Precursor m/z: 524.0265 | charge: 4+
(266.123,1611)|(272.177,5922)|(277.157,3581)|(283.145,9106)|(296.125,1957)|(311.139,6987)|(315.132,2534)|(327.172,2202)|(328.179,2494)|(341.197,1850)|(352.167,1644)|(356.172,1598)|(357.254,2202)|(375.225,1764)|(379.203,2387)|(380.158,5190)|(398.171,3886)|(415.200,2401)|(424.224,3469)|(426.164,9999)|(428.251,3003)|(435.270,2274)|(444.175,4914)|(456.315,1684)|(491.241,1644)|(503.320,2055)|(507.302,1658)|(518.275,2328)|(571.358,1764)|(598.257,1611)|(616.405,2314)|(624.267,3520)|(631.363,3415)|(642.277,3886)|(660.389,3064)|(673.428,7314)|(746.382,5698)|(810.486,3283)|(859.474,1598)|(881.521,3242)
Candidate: EGAADPTFLYFAHGLKEVK (90%)
Modified residues: none | Bond coverage: 8 of 18 | Taxon: Hordeum vulgare | Measured neutral mass: 2092.077 Da
Fragment matches: 375.225 y3, 503.320 y4, 616.405 y5, 673.428 y6, 810.486 y7, 881.521 y8, 444.175 b5, 642.277 b7, 311.139 b4-H2O, 426.164 b5-H2O, 624.267 b7-H2O, 315.132 GAAD internal, 356.172 FAH internal, 424.224 FLY internal, 428.251 GLKE internal

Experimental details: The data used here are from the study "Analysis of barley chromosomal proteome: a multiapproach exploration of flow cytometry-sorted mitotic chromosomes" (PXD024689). The sample was sourced from Hordeum vulgare. The study characterises the proteome of barley mitotic metaphase chromosomes purified by flow cytometric sorting, testing several nuclease-assisted protein extraction and peptide fractionation protocols. Enrichment of chromosomal proteins was assessed against the original root-tip homogenate and the chromosome-depleted fraction. Sample conditions: strain: Morex. The protease used was trypsin. For these measurements the instrument was maXis.